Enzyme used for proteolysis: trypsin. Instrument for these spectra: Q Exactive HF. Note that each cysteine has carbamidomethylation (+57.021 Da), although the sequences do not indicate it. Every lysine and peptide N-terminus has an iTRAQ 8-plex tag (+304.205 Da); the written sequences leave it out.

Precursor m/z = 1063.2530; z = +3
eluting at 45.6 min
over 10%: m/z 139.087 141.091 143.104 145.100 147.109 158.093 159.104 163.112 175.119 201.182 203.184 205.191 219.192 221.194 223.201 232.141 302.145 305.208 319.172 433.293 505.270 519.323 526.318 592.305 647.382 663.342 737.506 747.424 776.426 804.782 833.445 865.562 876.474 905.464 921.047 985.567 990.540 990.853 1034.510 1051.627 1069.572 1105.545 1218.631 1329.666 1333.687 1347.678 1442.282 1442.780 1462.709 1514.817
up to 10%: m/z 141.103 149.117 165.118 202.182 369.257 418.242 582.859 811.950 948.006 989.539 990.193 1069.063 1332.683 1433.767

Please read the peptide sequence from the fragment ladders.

Precursor at m/z 1063.2530 and 3+, hence neutral mass 3186.737 Da.

y series, C-terminal end first, starting from the mass of water plus a proton (19.018):
y1 175.119: +156.101 = R
y2 232.141: +57.022 = G
y3 319.172: +87.031 = S
y4 418.242: +99.070 = V
y5 505.270: +87.028 = S
y6 592.305: +87.035 = S
y7 663.342: +71.037 = A
y8 776.426: +113.084 = L/I
y9 905.464: +129.038 = E
y10 1034.510: +129.046 = E
y11 1105.545: +71.035 = A
y12 1218.631: +113.086 = L/I
y13 1347.678: +129.047 = E
y14 1462.709: +115.031 = D
From the end of the y ladder to the whole peptide (MH+): 1725.04 = a gap of unknown composition

The b series goes from the N-terminus, and its starting value is a proton (1.007):
b1 737.506: +736.499 = K(+304.21) with the terminal +304.21
b2 865.562: +128.056 = Q
b? 1051.627: +186.065 = perhaps W, or A + D, or E + G (order unknown)

From b 1051.627, y 1462.709 and the neutral mass: 674.42 = a gap of unknown composition

Sequence with mass gaps: KQ{186.065}{674.42}DELAEELASSVSGR. L is written for L/I.

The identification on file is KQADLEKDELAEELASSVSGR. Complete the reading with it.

AD accounts for the 186.065 gap (calc. 186.064).
LEK[+304.2054] accounts for the 674.42 gap (calc. 674.427).
The whole peptide comes to 3186.750 Da, against 3186.737 measured.

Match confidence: very strong, 99%
Annotated peaks:
ion	m/z
y1	175.119
y2	232.141
y3	319.172
y4	418.242
y5	505.270
y6	592.305
y7	663.342
y8	776.426
y9	905.464
y10	1034.510
y11	1105.545
y12	1218.631
y13	1347.678
y14	1462.709
y15(2+)	948.006
y17(2+)	1069.063
b1	737.506
b1(2+)	369.257
b2	865.562
b2(2+)	433.293
b4	1051.627
b4(2+)	526.318
b5(2+)	582.859
b6(2+)	647.382
b8(2+)	921.047
b9(2+)	985.567
y1-NH3	158.093
y3-NH3	302.145
y13-H2O	1329.666
y17(2+) M+1	1069.572